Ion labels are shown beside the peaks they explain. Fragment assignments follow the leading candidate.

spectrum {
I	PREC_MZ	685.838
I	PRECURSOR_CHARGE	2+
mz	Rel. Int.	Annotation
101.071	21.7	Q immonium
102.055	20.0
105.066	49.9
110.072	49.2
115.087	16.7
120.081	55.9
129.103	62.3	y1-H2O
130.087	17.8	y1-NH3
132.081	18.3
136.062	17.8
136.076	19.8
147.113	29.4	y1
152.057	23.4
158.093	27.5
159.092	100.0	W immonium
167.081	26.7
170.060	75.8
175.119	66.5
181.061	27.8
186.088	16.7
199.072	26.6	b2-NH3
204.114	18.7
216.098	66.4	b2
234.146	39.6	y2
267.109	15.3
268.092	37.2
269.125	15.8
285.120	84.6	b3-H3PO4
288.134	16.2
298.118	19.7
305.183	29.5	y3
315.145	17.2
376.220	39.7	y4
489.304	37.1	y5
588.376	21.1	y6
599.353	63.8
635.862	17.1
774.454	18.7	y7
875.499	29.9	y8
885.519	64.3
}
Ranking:
#1 SQS(ph)ITWVLAASK	near certain
Modified residues: phosphorylation on S3
Monoisotopic mass: 1369.6643 Da
Matched intensity: 44%
Bond coverage: 9 of 11
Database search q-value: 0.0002
Species: Neurospora crassa
Neutral mass: 1369.661 Da
Residues the ladder does not order: S1-Q2, S3-I4

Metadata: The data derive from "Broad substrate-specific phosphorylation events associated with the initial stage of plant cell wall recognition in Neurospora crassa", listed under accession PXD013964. The biological material was derived from Neurospora crassa. The protease used was trypsin. Mass spectrometer used: Q Exactive.